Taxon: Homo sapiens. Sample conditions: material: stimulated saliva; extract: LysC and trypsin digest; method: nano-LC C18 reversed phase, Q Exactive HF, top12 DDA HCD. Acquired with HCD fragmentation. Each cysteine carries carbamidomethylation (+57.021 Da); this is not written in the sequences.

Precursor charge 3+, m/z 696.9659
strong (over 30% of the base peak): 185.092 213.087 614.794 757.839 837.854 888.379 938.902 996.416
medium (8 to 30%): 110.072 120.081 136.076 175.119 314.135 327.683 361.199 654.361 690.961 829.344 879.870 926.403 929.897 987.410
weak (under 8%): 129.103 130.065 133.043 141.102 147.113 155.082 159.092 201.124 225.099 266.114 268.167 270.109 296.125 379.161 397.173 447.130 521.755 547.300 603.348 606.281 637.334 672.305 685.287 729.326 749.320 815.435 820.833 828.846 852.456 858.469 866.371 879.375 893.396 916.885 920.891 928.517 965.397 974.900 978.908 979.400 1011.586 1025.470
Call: PDTTCGNDWVCEHRWR
ID confidence: 99%
Molecular formula: C87H125N29O28S2
Monoisotopic mass: 2087.8690 Da
Mass error: +3.3 ppm
Bonds covered: 12 of 15
Ion assignments:
imm. H: 110.072
imm. C(cam): 133.043
imm. W: 159.092
y1+: 175.119
a2+: 185.092
b2+: 213.087
b3-H2O+: 296.125
b3+: 314.135
y4++: 327.683
y2+: 361.199
b4-H2O+: 397.173
internal-CGND: 447.130
y7++: 521.755
y8-NH3++: 606.281
y8++: 614.794
y4-NH3+: 637.334
y4+: 654.361
y9++: 672.305
parent-H2O+++: 690.961
y10++: 729.326
y11-NH3++: 749.320
y11++: 757.839
y12-H2O++: 828.846
y12-NH3++: 829.344
y12++: 837.854
y13-H2O++: 879.375
y13-NH3++: 879.870
y13++: 888.379
y6-NH3+: 926.403
y14-H2O++: 929.897
y14++: 938.902
y15-H2O++: 987.410
y15++: 996.416
y7-NH3+: 1025.470